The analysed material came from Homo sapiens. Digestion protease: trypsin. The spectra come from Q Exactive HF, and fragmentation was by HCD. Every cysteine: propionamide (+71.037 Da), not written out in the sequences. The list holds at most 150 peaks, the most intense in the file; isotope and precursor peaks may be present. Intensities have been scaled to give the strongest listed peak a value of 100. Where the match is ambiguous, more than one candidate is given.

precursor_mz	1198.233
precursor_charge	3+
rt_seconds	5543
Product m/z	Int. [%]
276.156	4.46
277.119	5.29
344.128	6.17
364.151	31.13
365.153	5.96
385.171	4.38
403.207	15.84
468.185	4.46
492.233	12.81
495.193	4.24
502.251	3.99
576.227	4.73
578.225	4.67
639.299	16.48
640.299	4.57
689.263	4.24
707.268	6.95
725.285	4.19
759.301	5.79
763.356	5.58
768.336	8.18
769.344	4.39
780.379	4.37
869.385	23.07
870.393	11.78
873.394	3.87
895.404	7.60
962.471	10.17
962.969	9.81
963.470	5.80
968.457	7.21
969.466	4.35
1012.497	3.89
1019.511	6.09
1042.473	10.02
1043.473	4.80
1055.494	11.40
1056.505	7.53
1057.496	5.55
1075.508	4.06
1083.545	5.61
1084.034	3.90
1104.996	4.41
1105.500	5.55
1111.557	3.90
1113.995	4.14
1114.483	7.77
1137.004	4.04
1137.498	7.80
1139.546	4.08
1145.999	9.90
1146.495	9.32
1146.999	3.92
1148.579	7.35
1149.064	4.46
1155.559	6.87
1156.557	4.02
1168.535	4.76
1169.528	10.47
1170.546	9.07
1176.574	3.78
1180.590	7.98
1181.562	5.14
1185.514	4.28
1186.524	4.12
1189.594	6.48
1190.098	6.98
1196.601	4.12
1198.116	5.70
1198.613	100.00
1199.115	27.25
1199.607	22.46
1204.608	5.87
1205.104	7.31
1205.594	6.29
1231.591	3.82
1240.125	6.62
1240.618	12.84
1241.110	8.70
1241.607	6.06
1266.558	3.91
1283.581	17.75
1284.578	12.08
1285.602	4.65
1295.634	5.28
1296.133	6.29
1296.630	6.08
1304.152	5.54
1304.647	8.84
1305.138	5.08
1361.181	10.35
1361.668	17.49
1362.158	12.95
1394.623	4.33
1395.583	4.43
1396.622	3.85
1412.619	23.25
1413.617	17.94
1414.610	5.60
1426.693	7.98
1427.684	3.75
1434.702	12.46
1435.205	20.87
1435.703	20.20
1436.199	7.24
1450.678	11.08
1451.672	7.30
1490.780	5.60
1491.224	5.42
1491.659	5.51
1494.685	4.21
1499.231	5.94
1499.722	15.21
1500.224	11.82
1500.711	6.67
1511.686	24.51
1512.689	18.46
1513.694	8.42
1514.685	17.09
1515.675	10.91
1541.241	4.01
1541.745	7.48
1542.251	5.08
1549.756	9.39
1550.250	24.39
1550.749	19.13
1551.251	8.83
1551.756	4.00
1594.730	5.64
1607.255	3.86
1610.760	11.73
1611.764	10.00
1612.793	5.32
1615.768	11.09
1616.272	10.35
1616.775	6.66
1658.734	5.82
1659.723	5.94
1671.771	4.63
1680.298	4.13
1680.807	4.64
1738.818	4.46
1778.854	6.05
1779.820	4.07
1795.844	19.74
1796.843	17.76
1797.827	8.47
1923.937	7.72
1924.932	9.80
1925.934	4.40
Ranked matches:
1) SFEMTEFNQALEEIKGQVVENNSVTEFSEEK, 99%
Explained intensity: 56%
Cleavages seen: 25 of 30
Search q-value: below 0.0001
Source protein: Serine/threonine-protein kinase RIO2 (RIOK2, Q9BVS4)
Residues: 390-420
Species: Homo sapiens
Stretches of unproven order: S1-E3, L11-E12, E13-I14, E30-K31
Peak assignments: 276.156 y2 | 277.119 FE internal | 364.151 b3 | 365.153 b3 isotope | 492.233 y4 | 495.193 b4 | 578.225 b5-H2O | 639.299 y5 | 640.299 y5 isotope | 707.268 b6-H2O | 725.285 b6 | 768.336 y6 | 769.344 y6 isotope | 869.385 y7 | 870.393 y7 isotope | 962.471 y17++ | 962.969 y17++ isotope | 963.470 y17++ 2nd isotope | 968.457 y8 | 969.466 y8 isotope | 1055.494 y9 | 1056.505 y9 isotope | 1083.545 y19++ | 1139.546 y20-NH3++ | 1155.559 b20++ | 1169.528 y10 | 1185.514 b10 | 1186.524 b10 isotope | 1204.608 y21++ | 1205.104 y21++ isotope | 1231.591 y22-NH3++ | 1240.125 y22++ | 1240.618 y22++ isotope | 1241.110 y22++ 2nd isotope | 1241.607 y22++ 3rd isotope | 1266.558 y11-NH3 | 1283.581 y11 | 1284.578 y11 isotope | 1295.634 y23-NH3++ | 1296.133 y23-NH3++ isotope | 1296.630 y23-NH3++ 2nd isotope | 1304.152 y23++ | 1304.647 y23++ isotope | 1305.138 y23++ 2nd isotope | 1361.181 y24++ | 1394.623 y12-H2O | 1395.583 y12-NH3 | 1412.619 y12 | 1413.617 y12 isotope | 1414.610 y12 2nd isotope | 1434.702 y25++ | 1435.205 y25++ isotope | 1435.703 y25++ 2nd isotope | 1436.199 y25++ 3rd isotope | 1494.685 y13-NH3 | 1499.231 y26++ | 1499.722 y26++ isotope | 1500.224 y26++ 2nd isotope | 1511.686 y13 | 1512.689 y13 isotope | 1513.694 y13 2nd isotope | 1541.241 y27-NH3++ | 1541.745 y27-NH3++ isotope | 1542.251 y27-NH3++ 2nd isotope | 1549.756 y27++ | 1550.250 y27++ isotope | 1550.749 y27++ 2nd isotope | 1551.251 y27++ 3rd isotope | 1594.730 b28++ | 1610.760 y14 | 1611.764 y14 isotope | 1738.818 y15 | 1779.820 b15-H2O | 1795.844 y16 | 1796.843 parent++ | 1923.937 y17 | 1924.932 y17 isotope | 1925.934 y17 2nd isotope